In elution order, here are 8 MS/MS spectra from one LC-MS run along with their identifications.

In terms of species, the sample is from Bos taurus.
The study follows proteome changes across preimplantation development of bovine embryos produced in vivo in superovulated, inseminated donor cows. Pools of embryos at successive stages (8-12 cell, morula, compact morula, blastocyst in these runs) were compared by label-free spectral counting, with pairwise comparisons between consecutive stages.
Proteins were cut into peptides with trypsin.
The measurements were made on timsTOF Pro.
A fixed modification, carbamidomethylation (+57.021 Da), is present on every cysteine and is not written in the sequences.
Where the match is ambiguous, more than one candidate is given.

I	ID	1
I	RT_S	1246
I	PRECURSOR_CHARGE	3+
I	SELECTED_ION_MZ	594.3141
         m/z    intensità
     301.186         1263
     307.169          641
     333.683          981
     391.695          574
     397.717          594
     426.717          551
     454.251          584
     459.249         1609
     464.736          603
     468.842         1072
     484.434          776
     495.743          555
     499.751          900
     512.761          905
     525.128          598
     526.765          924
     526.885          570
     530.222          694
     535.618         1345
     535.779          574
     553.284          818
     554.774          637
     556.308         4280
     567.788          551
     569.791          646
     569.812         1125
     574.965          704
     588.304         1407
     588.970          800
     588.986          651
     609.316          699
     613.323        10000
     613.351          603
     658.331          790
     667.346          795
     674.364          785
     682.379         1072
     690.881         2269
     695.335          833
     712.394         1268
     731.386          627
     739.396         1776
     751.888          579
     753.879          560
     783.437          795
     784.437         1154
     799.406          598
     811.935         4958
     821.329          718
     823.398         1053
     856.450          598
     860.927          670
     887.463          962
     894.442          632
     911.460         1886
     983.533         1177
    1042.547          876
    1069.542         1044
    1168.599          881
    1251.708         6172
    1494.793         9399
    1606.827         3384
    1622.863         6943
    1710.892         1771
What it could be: {"ASQNELRAQAVGPASPGK": "secure, 99%"}
Elemental formula: C74H125N25O26
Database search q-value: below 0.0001
Matched peaks: 301.186 y3 | 307.169 y7++ | 391.695 b7-NH3++ | 426.717 b8-H2O++ | 459.249 y5 | 499.751 b9++ | 526.765 b10-NH3++ | 530.222 b5 | 556.308 y6 | 569.812 y12++ | 588.304 parent-H2O+++ | 613.323 y7 | 682.379 y14-NH3++ | 690.881 y14++ | 712.394 y8 | 739.396 y15-NH3++ | 783.437 y9 | 799.406 b7 | 811.935 y16++ | 1069.542 b10 | 1168.599 b11 | 1251.708 y13 | 1494.793 y15 | 1622.863 y16

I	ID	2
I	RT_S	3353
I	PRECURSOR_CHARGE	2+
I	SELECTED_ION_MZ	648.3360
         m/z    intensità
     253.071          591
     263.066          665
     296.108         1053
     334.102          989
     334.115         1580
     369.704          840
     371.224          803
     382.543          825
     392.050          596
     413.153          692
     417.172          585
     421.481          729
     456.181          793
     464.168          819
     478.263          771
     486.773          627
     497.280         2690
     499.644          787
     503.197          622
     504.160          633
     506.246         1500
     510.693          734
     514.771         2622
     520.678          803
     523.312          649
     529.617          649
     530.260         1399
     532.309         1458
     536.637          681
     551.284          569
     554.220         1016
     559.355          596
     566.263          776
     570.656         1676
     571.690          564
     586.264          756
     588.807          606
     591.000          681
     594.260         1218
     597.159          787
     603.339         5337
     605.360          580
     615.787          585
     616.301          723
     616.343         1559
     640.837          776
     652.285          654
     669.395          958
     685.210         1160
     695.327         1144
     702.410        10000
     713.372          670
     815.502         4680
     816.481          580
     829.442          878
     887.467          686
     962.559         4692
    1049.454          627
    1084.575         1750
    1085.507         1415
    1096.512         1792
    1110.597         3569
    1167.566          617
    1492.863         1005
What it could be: {"GEM[Oxidation]FLVANLGTK": "probable, 90%"}
Elemental formula: C57H94N14O18S
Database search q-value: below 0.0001
Matched peaks: 334.102 b3 | 417.172 b4-CH4SO | 530.260 b5-CH4SO | 532.309 y5 | 566.263 a5 | 594.260 b5 | 603.339 y6 | 702.410 y7 | 815.502 y8 | 962.559 y9

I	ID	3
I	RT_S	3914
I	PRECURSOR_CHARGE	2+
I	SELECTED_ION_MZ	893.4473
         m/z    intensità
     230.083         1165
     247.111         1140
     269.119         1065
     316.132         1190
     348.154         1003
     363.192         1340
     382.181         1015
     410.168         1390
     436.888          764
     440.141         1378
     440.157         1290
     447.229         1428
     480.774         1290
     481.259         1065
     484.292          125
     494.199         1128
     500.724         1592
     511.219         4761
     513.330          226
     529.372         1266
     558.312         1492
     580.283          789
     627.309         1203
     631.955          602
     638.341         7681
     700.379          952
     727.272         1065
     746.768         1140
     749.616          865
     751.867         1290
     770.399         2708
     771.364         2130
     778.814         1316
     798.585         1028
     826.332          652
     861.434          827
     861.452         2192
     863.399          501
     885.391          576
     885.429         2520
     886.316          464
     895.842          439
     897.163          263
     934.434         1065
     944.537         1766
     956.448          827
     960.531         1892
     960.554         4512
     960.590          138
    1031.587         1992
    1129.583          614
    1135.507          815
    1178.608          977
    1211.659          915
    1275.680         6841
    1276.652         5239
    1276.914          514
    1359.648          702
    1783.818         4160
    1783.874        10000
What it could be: {"VM[Oxidation]YTPM[Oxidation]APGNYLIGVK": "probable, 90%"}
Elemental formula: C81H128N18O23S2
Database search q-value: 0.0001
Matched peaks: 247.111 b2 | 316.132 int(PM[Oxidation]A) | 382.181 a3 | 410.168 b3 | 480.774 y9++ | 511.219 b4 | 529.372 y5 | 638.341 y12++ | 770.399 y14++ | 826.332 b7 | 861.452 parent-CH4SO++ | 960.554 y9 | 1031.587 y10 | 1178.608 y11 | 1275.680 y12

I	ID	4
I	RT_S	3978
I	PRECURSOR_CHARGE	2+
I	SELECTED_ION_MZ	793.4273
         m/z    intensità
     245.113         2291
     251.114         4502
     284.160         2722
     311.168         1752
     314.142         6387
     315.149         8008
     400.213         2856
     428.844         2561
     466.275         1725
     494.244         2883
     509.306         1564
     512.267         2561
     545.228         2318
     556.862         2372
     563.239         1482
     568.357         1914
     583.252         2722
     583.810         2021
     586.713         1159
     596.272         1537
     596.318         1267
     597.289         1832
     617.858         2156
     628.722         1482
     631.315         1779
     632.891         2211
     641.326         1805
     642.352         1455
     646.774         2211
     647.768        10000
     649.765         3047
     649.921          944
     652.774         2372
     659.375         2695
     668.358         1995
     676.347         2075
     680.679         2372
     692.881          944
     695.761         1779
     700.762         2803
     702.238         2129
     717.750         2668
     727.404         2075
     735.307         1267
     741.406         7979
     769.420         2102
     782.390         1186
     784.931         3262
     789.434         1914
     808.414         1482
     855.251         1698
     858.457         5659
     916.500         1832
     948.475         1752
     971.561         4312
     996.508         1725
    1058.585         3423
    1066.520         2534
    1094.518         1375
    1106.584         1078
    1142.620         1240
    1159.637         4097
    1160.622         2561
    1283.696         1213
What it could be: {"NQALTSLAQEAQALK": "probable, 90%"}
Elemental formula: C67H116N20O24
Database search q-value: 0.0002
Matched peaks: 314.142 b3 | 597.289 b6-H2O | 642.352 y6-NH3 | 659.375 y6 | 727.404 y14-H2O++ | 769.420 y7-H2O | 782.390 b8-NH3 | 784.931 parent-NH3++ | 858.457 y8 | 971.561 y9 | 1058.585 y10 | 1142.620 y11-NH3 | 1159.637 y11

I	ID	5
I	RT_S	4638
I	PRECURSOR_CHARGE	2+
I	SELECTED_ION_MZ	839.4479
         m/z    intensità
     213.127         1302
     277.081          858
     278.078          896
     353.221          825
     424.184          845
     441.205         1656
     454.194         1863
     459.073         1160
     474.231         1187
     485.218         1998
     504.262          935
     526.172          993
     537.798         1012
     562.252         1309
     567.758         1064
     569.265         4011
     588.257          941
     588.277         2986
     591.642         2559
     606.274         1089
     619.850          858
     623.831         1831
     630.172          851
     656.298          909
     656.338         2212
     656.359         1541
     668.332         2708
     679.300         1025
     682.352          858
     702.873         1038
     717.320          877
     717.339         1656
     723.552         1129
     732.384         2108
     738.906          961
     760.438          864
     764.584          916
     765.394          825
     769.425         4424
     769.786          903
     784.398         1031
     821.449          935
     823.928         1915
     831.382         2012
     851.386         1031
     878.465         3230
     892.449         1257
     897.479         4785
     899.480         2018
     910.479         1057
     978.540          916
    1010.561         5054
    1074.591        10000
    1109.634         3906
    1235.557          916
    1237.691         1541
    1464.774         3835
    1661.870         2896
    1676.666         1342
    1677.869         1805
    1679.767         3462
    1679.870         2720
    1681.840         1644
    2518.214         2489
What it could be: {"LHLEYLQLVQNGGPP": "secure, 99%"}
Elemental formula: C77H120N20O22
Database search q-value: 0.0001
Matched peaks: 213.127 y2 | 424.184 y5-NH3 | 441.205 y5 | 569.265 y6 | 656.338 b5 | 668.332 y7 | 769.425 b6 | 892.449 y9-NH3 | 897.479 b7 | 1010.561 b8 | 1109.634 b9 | 1237.691 b10

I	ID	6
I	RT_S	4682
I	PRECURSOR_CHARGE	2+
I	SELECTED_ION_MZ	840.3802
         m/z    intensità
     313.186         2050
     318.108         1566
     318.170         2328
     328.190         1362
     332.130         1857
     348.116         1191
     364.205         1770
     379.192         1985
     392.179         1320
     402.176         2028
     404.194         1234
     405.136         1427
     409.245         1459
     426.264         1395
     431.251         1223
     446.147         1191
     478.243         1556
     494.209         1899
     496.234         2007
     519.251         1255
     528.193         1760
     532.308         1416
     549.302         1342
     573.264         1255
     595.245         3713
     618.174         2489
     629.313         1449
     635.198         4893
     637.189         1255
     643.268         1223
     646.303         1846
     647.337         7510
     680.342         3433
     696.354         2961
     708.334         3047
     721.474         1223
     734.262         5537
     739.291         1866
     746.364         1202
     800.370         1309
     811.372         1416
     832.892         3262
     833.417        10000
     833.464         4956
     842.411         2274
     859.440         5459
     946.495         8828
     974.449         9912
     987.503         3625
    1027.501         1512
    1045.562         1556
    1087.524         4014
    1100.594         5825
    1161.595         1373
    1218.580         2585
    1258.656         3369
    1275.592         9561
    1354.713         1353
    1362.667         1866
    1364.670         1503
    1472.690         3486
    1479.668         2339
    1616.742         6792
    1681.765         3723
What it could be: {"[Acetyl]-M[Oxidation]QSDDVIWDTLGNK": "probable, 90%"}
Elemental formula: C71H110N18O27S
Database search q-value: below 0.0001
Matched peaks: 318.108 b2 | 532.308 y5 | 618.174 b5-NH3 | 629.313 y11-H2O++ | 635.198 b5 | 647.337 y6 | 734.262 b6 | 833.417 y7 | 946.495 y8 | 1045.562 y9 | 1362.667 y12 | 1472.690 y13-H2O

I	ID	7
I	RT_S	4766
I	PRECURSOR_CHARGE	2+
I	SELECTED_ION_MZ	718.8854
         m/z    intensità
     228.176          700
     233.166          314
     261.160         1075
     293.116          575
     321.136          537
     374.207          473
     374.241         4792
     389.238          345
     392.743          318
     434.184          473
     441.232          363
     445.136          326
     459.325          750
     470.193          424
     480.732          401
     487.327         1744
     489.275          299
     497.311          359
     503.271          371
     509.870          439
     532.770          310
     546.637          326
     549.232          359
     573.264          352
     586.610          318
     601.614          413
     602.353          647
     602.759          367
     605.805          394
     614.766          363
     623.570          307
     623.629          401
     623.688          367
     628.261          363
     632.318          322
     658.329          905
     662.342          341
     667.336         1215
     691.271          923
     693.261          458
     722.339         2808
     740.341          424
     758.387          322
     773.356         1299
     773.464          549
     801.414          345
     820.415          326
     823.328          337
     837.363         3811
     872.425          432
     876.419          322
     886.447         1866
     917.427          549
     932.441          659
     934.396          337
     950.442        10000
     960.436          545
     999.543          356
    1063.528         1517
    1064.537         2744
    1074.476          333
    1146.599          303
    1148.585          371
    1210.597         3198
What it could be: {"ILFILDGM[Oxidation]EELK": "secure, 99%"}
Elemental formula: C66H109N13O20S
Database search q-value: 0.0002
Matched peaks: 261.160 int(LF) | 374.241 b3 | 389.238 y3 | 487.327 b4 | 605.805 y10++ | 662.342 y11++ | 722.339 y6 | 837.363 y7 | 886.447 y8-CH4SO | 932.441 y8-H2O | 950.442 y8 | 1063.528 y9 | 1146.599 y10-CH4SO | 1210.597 y10

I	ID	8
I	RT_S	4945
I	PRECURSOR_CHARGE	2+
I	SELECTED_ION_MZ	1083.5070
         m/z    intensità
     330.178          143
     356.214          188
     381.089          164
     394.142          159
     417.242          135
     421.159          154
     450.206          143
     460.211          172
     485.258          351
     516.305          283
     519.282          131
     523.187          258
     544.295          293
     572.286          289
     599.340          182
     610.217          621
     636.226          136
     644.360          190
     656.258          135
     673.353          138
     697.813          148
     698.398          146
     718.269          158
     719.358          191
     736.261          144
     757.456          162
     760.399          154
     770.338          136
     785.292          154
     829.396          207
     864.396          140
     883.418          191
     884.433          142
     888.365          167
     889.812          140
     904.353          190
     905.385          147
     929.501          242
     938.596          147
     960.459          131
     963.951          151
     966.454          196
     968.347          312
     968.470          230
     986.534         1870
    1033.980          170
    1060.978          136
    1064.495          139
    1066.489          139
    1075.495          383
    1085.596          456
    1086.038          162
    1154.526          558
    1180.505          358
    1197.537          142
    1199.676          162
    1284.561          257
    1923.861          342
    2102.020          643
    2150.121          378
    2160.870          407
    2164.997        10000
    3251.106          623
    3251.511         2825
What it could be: {"M[Oxidation]VM[Oxidation]ESGDWLVGGDLQVLER": "secure, 99%"}
Elemental formula: C92H148N24O32S2
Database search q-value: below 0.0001
Matched peaks: 394.142 b3 | 417.242 y3 | 485.258 y9-NH3++ | 516.305 y4 | 523.187 b4 | 610.217 b5 | 644.360 y5 | 718.269 b7-CH4SO | 757.456 y6 | 904.353 b8-CH4SO | 929.501 y8 | 960.459 y17++ | 968.347 b8 | 986.534 y9 | 1085.596 y10 | 1180.505 b10
Probably co-isolated: IEIESFYEGEDFSETLTR/2 at m/z 1082.99, with 356.214 b3 | 572.286 b5 | 719.358 b6 | 968.470 y8 | 1154.526 y10